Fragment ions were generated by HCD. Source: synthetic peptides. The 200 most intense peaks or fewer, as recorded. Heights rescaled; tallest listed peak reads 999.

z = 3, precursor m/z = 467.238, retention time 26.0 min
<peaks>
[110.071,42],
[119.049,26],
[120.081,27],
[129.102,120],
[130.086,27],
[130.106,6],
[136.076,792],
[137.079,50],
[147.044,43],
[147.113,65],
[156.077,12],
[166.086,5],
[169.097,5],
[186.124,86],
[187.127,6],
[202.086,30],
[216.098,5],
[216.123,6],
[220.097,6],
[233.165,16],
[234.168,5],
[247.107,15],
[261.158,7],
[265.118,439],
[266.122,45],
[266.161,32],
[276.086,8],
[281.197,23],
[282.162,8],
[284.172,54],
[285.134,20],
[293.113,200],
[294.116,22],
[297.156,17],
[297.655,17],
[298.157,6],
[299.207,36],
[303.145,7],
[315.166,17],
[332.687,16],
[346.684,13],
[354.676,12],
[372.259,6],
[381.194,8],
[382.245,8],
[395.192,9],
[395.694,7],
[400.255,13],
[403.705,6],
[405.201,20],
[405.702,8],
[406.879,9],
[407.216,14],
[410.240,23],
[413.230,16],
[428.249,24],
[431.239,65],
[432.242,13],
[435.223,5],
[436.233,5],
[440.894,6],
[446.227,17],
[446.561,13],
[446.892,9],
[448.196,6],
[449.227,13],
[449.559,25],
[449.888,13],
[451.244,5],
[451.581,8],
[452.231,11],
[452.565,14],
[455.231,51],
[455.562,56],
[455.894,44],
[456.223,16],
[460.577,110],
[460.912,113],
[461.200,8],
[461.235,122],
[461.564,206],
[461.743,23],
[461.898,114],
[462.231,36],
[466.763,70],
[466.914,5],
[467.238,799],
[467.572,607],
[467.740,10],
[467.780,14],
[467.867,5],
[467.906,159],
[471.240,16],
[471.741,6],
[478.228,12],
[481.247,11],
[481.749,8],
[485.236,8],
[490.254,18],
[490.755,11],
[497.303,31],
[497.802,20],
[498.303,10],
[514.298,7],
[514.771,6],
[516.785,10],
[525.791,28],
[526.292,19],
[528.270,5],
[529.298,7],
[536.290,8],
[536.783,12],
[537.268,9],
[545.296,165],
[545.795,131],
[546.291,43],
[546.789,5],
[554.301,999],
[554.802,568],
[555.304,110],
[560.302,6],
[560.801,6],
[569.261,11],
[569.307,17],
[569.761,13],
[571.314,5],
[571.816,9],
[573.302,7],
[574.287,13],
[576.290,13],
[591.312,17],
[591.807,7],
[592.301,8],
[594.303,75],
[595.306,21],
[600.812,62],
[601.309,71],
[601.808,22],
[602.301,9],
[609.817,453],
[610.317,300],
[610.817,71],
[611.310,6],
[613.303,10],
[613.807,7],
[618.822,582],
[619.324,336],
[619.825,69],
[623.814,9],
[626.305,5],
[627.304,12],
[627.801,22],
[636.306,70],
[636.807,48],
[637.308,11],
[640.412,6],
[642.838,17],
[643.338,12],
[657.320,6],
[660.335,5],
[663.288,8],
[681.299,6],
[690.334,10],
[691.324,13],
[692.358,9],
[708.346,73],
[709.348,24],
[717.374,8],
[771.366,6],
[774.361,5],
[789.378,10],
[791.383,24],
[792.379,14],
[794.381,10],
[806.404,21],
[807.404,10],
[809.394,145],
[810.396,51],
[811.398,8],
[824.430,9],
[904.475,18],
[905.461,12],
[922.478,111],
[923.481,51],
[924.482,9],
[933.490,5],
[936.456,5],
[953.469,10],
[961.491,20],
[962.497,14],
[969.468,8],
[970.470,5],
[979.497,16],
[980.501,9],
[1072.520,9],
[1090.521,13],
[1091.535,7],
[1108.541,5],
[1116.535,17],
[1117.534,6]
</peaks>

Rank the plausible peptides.
YEGKITNYFHK, 99%

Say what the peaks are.
y1: 147.113
y2: 284.172
y3: 431.239
y3(2+): 216.123
y4: 594.303
y5: 708.346
y5(2+): 354.676
y6: 809.394
y6(2+): 405.201
y7: 922.478
y7(2+): 461.743
y8(2+): 525.791
y9(2+): 554.301
y10(2+): 618.822
b2: 293.113
b4: 478.228
b5: 591.312
b6: 692.358
b6(2+): 346.684
b7: 806.404
b7(2+): 403.705
b8: 969.468
b8(2+): 485.236
b9: 1116.535
b10(2+): 627.304
y1-H2O: 129.102
y1-NH3: 130.086
y2-H2O: 266.161
y3-H2O: 413.230
y4-H2O: 576.290
y5-NH3: 691.324
y6-H2O: 791.383
y7-H2O: 904.475
y8-H2O(2+): 516.785
y9-H2O(2+): 545.296
y10-H2O(2+): 609.817
b4-NH3: 461.200
b5-H2O: 573.302
b5-NH3: 574.287
b7-NH3: 789.378
b7-NH3(2+): 395.192
a2: 265.118
p-H2O(3+): 461.235
p-NH3(3+): 461.564
p(3+): 467.238
int GK: 186.124
int TN: 216.098
int FH: 285.134
int EGK-H2O: 297.156
int GKI: 299.207
int EGK: 315.166
int GKIT: 400.255
int EGKI: 428.249
int YFH: 448.196
immonium H: 110.071
immonium F: 120.081
immonium Y: 136.076
y1-H2O iso1: 130.106
immonium Y iso1: 137.079
int GK iso1: 187.127
a2 iso1: 266.122
b2 iso1: 294.116
int EGK-H2O iso1: 298.157
b7-NH3(2+) iso1: 395.694
y6(2+) iso1: 405.702
y3 iso1: 432.242
p-NH3(3+) iso1: 461.898
p-NH3(3+) iso2: 462.231
p(3+) iso1: 467.572
y8(2+) iso1: 526.292
y9-H2O(2+) iso1: 545.795
y9(2+) iso1: 554.802
y9(2+) iso2: 555.304
y4 iso1: 595.306
y10-H2O(2+) iso1: 610.317
y10-H2O(2+) iso2: 610.817
y10(2+) iso1: 619.324
y10(2+) iso2: 619.825
y5 iso1: 709.348
y6-H2O iso1: 792.379
b7 iso1: 807.404
y6 iso1: 810.396
y6 iso2: 811.398
y7 iso1: 923.481
y7 iso2: 924.482
b8 iso1: 970.470
b9 iso1: 1117.534

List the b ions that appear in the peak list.
b2, b4, b5, b6, b7, b8, b9 and b10.

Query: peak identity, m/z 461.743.
m/z 461.743 is identified as y7(2+), representing the last 7 residues (ITNYFHK), charge 2+.

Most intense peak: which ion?
The ion y9(2+) accounts for m/z 554.301: the last 9 residues (GKITNYFHK), charge 2+.

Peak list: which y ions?
y1, y2, y3, y4, y5, y6, y7, y8, y9 and y10.